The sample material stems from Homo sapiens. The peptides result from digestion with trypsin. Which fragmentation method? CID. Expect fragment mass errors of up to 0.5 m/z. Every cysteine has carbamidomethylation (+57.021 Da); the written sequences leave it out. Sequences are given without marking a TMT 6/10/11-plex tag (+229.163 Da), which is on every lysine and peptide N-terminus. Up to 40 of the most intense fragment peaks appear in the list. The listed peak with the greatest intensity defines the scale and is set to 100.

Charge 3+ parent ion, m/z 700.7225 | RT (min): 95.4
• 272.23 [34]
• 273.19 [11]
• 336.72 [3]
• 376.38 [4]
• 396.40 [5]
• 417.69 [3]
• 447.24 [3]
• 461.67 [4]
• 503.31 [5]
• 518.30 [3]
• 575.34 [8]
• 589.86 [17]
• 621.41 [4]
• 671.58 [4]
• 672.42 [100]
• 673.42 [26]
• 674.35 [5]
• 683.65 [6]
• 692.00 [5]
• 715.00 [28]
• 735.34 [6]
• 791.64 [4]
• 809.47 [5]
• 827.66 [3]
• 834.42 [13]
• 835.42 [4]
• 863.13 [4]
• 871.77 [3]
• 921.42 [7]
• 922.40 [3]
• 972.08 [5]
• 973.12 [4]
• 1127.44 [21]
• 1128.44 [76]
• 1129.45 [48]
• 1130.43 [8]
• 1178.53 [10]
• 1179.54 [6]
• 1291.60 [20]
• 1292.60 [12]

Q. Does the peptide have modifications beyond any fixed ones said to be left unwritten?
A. No, none.

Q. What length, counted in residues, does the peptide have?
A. 15 residues in total.

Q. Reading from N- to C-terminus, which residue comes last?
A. It is lysine (K).

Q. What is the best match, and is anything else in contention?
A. EYVNVSQELHPGAAK (0.99)

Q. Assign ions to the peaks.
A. y_1 +K 376.38 | y_2 +A 447.24 | y_3 +A 518.30 | y_4 +G 575.34 | y_5 +P 672.42 | y_5 2+ 336.72 | y_6 +H 809.47 | b_3 +EYV 621.41 | b_4 +N 735.34 | b_5 +V 834.42 | b_6 +S 921.42 | b_8 +QE 1178.53 | b_8 2+ 589.86 | b_9 +L 1291.60 | b_10 2+ +H 715.00 | b_13 2+ +PGA 827.66 | y_5 M+1 673.42 | b_5 M+1 835.42 | b_9 M+1 1292.60

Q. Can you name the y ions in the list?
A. y1, y2, y3, y4, y5 and y6.

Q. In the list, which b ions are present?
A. b3, b4, b5, b6, b8, b9, b10 and b13.

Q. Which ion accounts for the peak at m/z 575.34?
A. The annotation at m/z 575.34 is y_4, which stands for the last 4 residues (GAAK), charge 1+.

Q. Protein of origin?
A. Linker for activation of T-cells family member 1 (LAT, O43561), residues 219 to 233.